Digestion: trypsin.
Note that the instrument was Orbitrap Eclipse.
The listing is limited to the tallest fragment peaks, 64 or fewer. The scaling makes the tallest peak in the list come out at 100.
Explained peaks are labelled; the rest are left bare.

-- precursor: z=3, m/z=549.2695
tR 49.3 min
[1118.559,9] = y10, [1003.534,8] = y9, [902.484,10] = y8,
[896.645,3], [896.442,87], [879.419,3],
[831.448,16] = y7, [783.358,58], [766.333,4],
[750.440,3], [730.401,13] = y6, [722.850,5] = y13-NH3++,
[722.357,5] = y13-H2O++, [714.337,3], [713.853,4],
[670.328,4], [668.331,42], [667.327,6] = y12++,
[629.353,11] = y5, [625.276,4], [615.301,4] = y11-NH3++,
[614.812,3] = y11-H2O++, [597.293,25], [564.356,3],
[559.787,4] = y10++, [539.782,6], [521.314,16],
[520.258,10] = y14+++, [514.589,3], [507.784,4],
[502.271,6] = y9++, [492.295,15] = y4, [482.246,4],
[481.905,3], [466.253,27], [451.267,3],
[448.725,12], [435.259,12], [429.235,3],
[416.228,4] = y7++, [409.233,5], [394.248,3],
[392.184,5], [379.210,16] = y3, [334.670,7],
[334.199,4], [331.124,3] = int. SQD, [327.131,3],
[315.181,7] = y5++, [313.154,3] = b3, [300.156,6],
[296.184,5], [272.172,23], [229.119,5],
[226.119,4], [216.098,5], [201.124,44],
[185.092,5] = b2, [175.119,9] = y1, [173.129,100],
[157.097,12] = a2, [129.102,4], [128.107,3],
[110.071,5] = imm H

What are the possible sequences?
SPQSQDTATTHIGFR
Estimated probability: 99%
Probable co-eluting peptide: TVLDAMGHPR, charge 2, m/z 548.78; its peaks: 201.124 b2 | 272.172 y2 | 409.233 y3 | 429.235 b4 | 466.253 y4 | 597.293 y5 | 668.331 y6 | 783.358 y7 | 896.442 y8